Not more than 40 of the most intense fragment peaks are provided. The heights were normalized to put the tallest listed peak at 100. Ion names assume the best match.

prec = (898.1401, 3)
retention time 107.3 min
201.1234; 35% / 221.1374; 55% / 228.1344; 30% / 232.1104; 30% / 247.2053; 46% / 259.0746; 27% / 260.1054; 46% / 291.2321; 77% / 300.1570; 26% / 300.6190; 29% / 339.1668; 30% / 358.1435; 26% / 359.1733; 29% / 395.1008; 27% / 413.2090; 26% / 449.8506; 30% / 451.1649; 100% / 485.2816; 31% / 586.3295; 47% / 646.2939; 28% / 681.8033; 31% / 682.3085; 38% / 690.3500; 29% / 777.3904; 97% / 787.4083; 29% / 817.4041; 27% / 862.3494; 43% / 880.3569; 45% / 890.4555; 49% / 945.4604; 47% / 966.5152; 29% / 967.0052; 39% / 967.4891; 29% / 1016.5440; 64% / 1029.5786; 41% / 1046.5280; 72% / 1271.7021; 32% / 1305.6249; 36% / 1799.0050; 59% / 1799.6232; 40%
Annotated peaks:
232.1104 → a2
260.1054 → b2
359.1733 → b3
945.4604 → y8
966.5152 → y17^2+
Likeliest peptide: QMVFGVVTAIDLLNFVAAQERDQK
Est. probability: 60%

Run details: The sample was taken from Homo sapiens. Sample details: strain: HEK293; material: cell lysate; extract: GFP-Trap affinity pull-down. Cleaved with trypsin. The instrument was Q Exactive HF-X, and the fragmentation method was HCD.